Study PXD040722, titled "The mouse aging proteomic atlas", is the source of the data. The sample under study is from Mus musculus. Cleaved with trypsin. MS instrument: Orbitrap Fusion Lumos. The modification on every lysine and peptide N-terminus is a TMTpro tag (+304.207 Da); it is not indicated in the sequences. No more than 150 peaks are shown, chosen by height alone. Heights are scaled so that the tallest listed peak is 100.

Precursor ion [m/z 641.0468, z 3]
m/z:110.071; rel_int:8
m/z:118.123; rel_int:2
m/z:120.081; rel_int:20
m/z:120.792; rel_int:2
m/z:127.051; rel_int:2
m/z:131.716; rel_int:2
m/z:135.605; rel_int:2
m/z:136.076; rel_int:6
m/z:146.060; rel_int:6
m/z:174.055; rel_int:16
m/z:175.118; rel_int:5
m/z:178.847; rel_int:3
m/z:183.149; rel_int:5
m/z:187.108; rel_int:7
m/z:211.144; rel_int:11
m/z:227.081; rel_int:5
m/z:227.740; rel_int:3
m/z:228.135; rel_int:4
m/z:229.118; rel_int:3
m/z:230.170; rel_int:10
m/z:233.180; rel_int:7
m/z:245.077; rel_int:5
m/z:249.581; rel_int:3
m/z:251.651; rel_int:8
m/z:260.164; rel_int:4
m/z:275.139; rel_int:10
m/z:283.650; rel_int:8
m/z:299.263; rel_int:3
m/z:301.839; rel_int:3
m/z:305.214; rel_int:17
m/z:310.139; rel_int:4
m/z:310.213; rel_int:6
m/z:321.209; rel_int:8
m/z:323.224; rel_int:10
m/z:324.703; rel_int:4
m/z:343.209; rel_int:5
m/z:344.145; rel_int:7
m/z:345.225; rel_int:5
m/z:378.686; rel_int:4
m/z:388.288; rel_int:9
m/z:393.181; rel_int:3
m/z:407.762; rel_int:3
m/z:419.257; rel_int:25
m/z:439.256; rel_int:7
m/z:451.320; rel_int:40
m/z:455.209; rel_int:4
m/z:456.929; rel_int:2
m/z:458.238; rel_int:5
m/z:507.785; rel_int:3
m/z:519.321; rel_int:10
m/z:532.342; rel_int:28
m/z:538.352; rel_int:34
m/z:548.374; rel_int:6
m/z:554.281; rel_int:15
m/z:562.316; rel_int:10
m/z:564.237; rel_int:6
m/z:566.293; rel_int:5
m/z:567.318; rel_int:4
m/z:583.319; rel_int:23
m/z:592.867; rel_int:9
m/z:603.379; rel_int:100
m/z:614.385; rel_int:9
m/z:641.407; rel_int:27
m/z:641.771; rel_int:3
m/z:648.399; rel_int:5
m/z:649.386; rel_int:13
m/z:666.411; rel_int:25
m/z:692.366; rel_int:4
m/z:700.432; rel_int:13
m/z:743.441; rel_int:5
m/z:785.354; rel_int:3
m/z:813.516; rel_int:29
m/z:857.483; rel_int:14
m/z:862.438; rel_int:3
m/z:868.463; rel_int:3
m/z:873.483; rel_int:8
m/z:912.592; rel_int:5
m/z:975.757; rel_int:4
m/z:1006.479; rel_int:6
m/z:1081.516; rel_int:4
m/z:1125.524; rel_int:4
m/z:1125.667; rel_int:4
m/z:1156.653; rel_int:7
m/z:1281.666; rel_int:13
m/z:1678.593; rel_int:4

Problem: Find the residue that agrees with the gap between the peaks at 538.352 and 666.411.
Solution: The step is 128.059; glutamine (Q) has residue mass 128.059 and matches it.

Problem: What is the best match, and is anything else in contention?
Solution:
1. NLAPLVEDVQSK (prob. 99%)

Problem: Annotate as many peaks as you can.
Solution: {"183.149": "PL-28 internal", "211.144": "PL internal", "228.135": "VQ internal", "229.118": "VE internal", "245.077": "ED internal", "305.214": "intact tag", "310.213": "PLV internal", "324.703": "y3-18^2", "344.145": "VED internal", "419.257": "b1", "439.256": "PLVE internal", "451.320": "y1", "532.342": "b2", "538.352": "y2", "554.281": "PLVED internal", "603.379": "b3", "648.399": "y3-18", "649.386": "y3-17", "666.411": "y3", "700.432": "b4", "813.516": "b5", "912.592": "b6", "1156.653": "b8"}

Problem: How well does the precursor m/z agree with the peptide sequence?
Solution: By calculation the m/z is 641.0465, which means an error of +0.4 ppm.

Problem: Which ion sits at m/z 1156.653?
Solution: Ion b8 is the peak at m/z 1156.653: the first 8 residues (NLAPLVED), charge 1+.